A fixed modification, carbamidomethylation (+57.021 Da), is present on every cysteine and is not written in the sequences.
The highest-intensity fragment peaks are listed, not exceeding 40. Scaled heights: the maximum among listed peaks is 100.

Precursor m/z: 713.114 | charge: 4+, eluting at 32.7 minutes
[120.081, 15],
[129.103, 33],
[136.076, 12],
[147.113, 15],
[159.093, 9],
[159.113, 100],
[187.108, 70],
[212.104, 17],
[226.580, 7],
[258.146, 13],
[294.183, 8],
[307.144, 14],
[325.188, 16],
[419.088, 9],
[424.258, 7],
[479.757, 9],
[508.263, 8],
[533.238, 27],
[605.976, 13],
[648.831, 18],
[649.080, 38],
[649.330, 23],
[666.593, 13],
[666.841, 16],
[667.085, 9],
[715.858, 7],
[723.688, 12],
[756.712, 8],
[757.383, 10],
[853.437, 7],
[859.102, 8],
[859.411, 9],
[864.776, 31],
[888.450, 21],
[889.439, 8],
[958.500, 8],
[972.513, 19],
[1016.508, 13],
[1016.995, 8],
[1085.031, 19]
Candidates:
#1 SVAPNLVHTDEREPAAFGPSLKPECK	90%
Formula: C124H197N35O40S | Theoretical neutral mass: 2848.4178 Da | Intensity explained: 85% | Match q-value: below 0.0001
Annotated peaks:
[120.081, 15] = imm. F,
[129.103, 33] = y1-H2O,
[136.076, 12] = ?,
[147.113, 15] = y1,
[159.093, 9] = ?,
[159.113, 100] = a2,
[187.108, 70] = b2,
[212.104, 17] = internal PN,
[226.580, 7] = ?,
[258.146, 13] = b3,
[294.183, 8] = ?,
[307.144, 14] = y2,
[325.188, 16] = internal PNL,
[419.088, 9] = ?,
[424.258, 7] = internal PNLV,
[479.757, 9] = y8^2,
[508.263, 8] = y9^2,
[533.238, 27] = y4,
[605.976, 13] = y16^3,
[648.831, 18] = y23^4,
[649.080, 38] = y23^4 M+1,
[649.330, 23] = y23^4 M+2,
[666.593, 13] = y24^4,
[666.841, 16] = y24^4 M+1,
[667.085, 9] = y24^4 M+2,
[715.858, 7] = b13-H2O^2,
[723.688, 12] = y19^3,
[756.712, 8] = y20^3,
[757.383, 10] = y6-NH3,
[853.437, 7] = ?,
[859.102, 8] = ?,
[859.411, 9] = ?,
[864.776, 31] = y23^3,
[888.450, 21] = y24^3,
[889.439, 8] = ?,
[958.500, 8] = y8,
[972.513, 19] = ?,
[1016.508, 13] = y18^2,
[1016.995, 8] = ?,
[1085.031, 19] = y19^2

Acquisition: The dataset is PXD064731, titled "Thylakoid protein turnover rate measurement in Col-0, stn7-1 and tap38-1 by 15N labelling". Sample species: Arabidopsis thaliana. The sample: strain: Col-0; genotype: wild type; treatment: 15N metabolic labelling. Digestion protease: trypsin. Run on Orbitrap Exploris 240, fragmented with HCD.